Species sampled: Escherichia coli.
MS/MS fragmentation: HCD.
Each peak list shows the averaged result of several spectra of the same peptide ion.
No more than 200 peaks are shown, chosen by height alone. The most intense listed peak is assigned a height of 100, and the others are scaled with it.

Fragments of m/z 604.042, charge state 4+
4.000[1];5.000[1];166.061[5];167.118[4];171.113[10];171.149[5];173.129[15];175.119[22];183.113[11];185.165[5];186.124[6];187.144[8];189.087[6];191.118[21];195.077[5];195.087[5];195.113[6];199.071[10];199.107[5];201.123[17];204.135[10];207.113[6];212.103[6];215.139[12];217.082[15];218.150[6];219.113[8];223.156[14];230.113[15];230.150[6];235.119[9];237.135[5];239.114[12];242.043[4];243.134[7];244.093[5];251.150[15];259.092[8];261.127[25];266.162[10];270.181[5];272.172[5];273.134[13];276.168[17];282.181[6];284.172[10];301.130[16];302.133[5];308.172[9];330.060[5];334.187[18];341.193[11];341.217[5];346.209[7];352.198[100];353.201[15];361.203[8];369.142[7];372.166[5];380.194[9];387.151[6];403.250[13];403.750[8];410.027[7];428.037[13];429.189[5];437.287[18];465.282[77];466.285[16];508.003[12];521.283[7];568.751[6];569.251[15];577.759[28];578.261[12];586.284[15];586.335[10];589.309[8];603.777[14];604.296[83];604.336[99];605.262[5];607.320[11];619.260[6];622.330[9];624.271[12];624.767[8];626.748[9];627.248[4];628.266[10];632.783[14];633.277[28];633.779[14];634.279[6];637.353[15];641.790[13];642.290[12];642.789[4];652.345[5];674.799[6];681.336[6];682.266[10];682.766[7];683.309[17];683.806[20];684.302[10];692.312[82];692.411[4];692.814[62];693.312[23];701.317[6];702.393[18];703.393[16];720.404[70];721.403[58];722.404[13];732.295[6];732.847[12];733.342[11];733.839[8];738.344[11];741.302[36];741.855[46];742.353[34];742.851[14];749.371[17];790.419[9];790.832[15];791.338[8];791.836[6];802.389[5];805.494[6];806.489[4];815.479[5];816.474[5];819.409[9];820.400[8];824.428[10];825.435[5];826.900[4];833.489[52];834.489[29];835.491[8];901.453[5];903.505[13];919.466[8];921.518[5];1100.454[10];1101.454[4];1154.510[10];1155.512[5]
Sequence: ITHIPTGIVTQC[Carbamidomethyl]QNDRS[Phospho]QHK, 99%
PTMs: carbamidomethylation on C12 and phosphorylation on S17; Theoretical neutral mass: 2412.1369 Da; Share of listed intensity explained: 50%; Protein: Peptide chain release factor RF2 (prfB, P07012); Location: 263-282; Species: Escherichia coli; Residues the ladder does not order: I1-T2, P5-G7, T10-Q11, C12-Q18, H19-K20
Ion assignments: [(352.20, "b3"), (692.31, "y11-H3PO4++"), (465.28, "b4"), (720.40, "b7"), (692.81, "y11-H3PO4++ isotope"), (721.40, "b7 isotope"), (833.49, "b8"), (741.30, "y11++"), (834.49, "b8 isotope"), (577.76, "y9-H3PO4++"), (693.31, "y11-H3PO4++ 2nd isotope"), (334.19, "b3-H2O"), (437.29, "a4"), (702.39, "b7-H2O"), (201.12, "internal-VT"), (466.29, "b4 isotope"), (703.39, "b7-H2O isotope"), (251.15, "internal-HI"), (637.35, "y5-H3PO4"), (173.13, "internal-VT-CO"), (353.20, "b3 isotope"), (230.11, "internal-TQ"), (790.83, "y12++"), (223.16, "internal-HI-CO"), (641.79, "y10-H3PO4++"), (722.40, "b7 2nd isotope"), (215.14, "b2"), (239.11, "internal-TH"), (642.29, "y10-H3PO4++ isotope"), (578.26, "y9-H3PO4++ isotope"), (183.11, "internal-VT-H2O"), (284.17, "y2"), (1154.51, "y9-H3PO4"), (682.27, "y10-NH3++"), (171.11, "internal-GI"), (266.16, "y2-H2O"), (626.75, "y9++"), (835.49, "b8 2nd isotope"), (791.34, "y12++ isotope"), (187.14, "a2"), (682.77, "y10-NH3++ isotope"), (805.49, "a8"), (791.84, "y12++ 2nd isotope"), (212.10, "internal-TQ-H2O"), (732.30, "y11-H2O++"), (816.47, "b8-H2O isotope"), (652.35, "b12-H2O++"), (815.48, "b8-H2O"), (1155.51, "y9-H3PO4 isotope"), (270.18, "internal-GIV"), (199.11, "internal-PT"), (806.49, "a8 isotope"), (692.41, "a7"), (642.79, "y10-H3PO4++ 2nd isotope"), (826.90, "y14-H3PO4++"), (627.25, "y9++ isotope")]